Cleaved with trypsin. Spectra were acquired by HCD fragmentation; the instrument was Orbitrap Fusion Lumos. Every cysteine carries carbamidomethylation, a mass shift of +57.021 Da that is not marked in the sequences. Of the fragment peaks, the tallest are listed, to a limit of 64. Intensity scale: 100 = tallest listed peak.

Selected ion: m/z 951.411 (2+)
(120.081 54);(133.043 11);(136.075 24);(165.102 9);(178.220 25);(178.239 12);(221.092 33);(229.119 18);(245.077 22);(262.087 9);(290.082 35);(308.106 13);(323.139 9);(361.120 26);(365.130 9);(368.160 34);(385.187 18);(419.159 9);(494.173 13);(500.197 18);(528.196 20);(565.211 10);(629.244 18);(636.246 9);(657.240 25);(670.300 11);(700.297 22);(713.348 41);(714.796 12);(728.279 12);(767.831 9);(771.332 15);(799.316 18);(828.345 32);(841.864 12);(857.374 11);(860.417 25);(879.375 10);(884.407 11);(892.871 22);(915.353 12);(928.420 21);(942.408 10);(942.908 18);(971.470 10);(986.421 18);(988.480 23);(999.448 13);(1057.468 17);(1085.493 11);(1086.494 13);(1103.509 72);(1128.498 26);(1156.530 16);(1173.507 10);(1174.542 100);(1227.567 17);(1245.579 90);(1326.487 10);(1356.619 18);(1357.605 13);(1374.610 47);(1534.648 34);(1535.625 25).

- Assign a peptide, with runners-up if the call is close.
  YGFCEAADQFHTLDEV
P(correct): 0.99

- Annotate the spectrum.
  713.348 y6, 860.417 y7 +F, 988.480 y8 +Q, 1103.509 y9 +D, 1174.542 y10 +A, 1245.579 y11 +A, 1374.610 y12 +E, 1534.648 y13 +C, 767.831 y13^2+, 221.092 b2 +YG, 368.160 b3 +F, 528.196 b4 +C, 657.240 b5 +E, 728.279 b6 +A, 799.316 b7 +A, 828.345 b14^2+, 892.871 b15^2+ +E, 229.119 y2-H2O, 1085.493 y9-H2O, 1086.494 y9-NH3, 1156.530 y10-H2O, 1227.567 y11-H2O, 1356.619 y12-H2O, 1357.605 y12-NH3, 500.197 a4, 629.244 a5, 942.408 precursor-H2O^2+, 942.908 precursor-NH3^2+, 245.077 int. DE, 262.087 int. CE-CO, 290.082 int. CE, 308.106 int. FC, 361.120 int. CEA, 365.130 int. GFC, 494.173 int. GFCE, 120.081 imm(F), 133.043 imm(C(cam)), 136.075 imm(Y)